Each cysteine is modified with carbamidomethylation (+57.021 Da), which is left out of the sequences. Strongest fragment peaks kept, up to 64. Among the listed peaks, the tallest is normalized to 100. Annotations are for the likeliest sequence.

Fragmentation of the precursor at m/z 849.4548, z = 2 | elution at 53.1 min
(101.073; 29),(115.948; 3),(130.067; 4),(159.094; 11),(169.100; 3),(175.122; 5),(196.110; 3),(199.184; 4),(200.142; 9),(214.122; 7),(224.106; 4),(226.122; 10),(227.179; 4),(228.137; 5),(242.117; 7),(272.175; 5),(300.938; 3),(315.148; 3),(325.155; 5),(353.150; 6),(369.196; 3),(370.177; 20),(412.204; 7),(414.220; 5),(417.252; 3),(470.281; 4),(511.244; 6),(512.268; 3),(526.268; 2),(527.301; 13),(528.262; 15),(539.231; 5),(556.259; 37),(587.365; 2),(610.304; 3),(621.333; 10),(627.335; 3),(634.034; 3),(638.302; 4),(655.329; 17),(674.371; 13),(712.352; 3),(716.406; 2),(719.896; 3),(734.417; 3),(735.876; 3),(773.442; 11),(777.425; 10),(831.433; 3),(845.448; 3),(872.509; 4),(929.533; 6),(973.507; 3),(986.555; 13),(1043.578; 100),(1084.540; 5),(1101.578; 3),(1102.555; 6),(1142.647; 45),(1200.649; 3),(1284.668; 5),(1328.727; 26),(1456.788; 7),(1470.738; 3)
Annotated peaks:
175.122  y1 +R
272.175  y2 +P
470.281  y4 +PT
527.301  y5 +G
674.371  y6 +F
773.442  y7 +V
872.509  y8 +V
929.533  y9 +G
986.555  y10 +G
1043.578  y11 +G
214.122  int. GGV
412.204  int. PQW
101.073  imm. Q
159.094  imm. W
Rank 1: SPQWRGGGVVFGPTPR (confidence 90%)
PTMs: none
Elemental formula: C77H116N24O20
Mass error: +9.0 ppm
Bond coverage: 10 of 15
Neutral mass: 1696.895 Da

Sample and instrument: The digest was prepared with trypsin. Fragmentation: HCD; instrument: Q Exactive HF-X.